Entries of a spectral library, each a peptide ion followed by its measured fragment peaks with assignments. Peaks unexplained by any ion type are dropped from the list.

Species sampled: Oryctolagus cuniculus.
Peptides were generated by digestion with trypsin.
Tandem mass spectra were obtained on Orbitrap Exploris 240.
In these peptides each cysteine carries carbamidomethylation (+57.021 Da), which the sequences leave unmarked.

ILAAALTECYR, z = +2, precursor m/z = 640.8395
136.076(1.000) = Imm-Y / 175.119(0.249) = y1 / 199.181(0.303) = a2 / 214.118(0.109) = int. AAA / 227.176(0.192) = b2 / 256.167(0.078) = int. LAA / 298.212(0.081) = b3 / 728.299(0.182) = y5
841.386(0.192) = y6 / 912.427(0.206) = y7 / 983.464(0.165) = y8 / 1054.500(0.389) = y9
Conf.: 0.99

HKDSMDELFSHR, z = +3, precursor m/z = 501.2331
110.071(1.000) = Imm-H / 112.087(0.131) = Imm-R-NH3 / 120.081(0.751) = Imm-F / 158.092(0.147) = y1-NH3 / 175.119(0.862) = y1 / 312.180(0.095) = y2 / 399.210(0.373) = y3 / 546.281(0.766) = y4
659.363(0.175) = y5 / 788.405(0.144) = y6 / 843.328(0.112) = b7
Conf.: 0.98

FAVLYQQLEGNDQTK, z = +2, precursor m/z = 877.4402
120.081(0.309) = Imm-F / 129.102(0.180) = y1-H2O / 130.086(0.058) = y1-NH3 / 136.076(0.317) = Imm-Y / 147.113(0.129) = y1 / 171.113(0.054) = int. AV / 185.165(0.092) = int. VL-CO / 191.118(0.249) = a2
213.160(0.090) = int. VL / 219.113(1.000) = b2 / 248.162(0.088) = y2 / 249.161(0.122) = int. LY-CO / 257.123(0.054) = int. QQ / 277.155(0.072) = int. LY / 284.197(0.069) = int. AVL / 292.130(0.120) = int. YQ
318.182(0.576) = b3 / 358.208(0.051) = y3-H2O / 359.194(0.094) = y3-NH3 / 376.221(0.094) = y3 / 405.211(0.050) = int. LYQ / 420.188(0.061) = int. YQQ / 431.268(0.091) = b4 / 491.248(0.111) = y4
533.275(0.055) = int. LYQQ / 605.298(0.063) = y5 / 662.312(0.393) = y6 / 773.344(0.089) = y7-H2O / 791.354(0.274) = y7 / 904.438(0.274) = y8 / 1014.498(0.063) = y9-H2O / 1015.472(0.221) = y9-NH3
1032.502(0.133) = y9 / 1142.549(0.076) = y10-H2O / 1143.536(0.232) = y10-NH3 / 1160.552(0.129) = y10 / 1306.596(0.058) = y11-NH3 / 1323.621(0.244) = y11 / 1436.700(0.111) = y12
Conf.: 0.99